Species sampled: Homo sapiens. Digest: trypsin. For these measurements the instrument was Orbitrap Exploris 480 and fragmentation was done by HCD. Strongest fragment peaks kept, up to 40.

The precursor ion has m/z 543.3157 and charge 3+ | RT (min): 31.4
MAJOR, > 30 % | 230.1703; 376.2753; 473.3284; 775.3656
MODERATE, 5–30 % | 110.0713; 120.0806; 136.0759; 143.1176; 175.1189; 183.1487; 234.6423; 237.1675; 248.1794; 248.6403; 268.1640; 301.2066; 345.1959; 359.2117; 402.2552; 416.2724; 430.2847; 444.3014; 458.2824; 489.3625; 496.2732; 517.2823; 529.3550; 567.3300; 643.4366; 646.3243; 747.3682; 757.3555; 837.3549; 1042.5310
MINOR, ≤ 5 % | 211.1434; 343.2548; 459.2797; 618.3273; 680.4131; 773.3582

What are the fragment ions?
376.2753: y(1) +K[TMT6plex], 473.3284: y(2) +P, 237.1675: y(2)(2+), 643.4366: y(4) +GL, 301.2066: b(1) +[TMT6plex]-A, 402.2552: b(2) +T, 517.2823: b(3) +D, 646.3243: b(4) +E, 775.3656: b(5) +E, 1042.5310: b(8) +PLG, 757.3555: b(5)-18, 618.3273: a(4), 747.3682: a(5), 183.1487: int. PL-28, 211.1434: int. PL, 268.1640: int. PLG, 230.1703: cleaved tag

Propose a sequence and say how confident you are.
[TMT6plex]-ATDEEPLGLPK[TMT6plex], firm

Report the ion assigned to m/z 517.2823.
At m/z 517.2823 the ion is b(3), which denotes the first 3 residues (ATD), charge 1+.

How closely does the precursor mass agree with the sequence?
Against the calculated m/z of 543.3151, the error is +1.1 ppm.

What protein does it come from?
Reticulon-4 receptor (RTN4R, Q9BZR6), residues 324 to 334.

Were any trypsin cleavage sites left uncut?
It has none.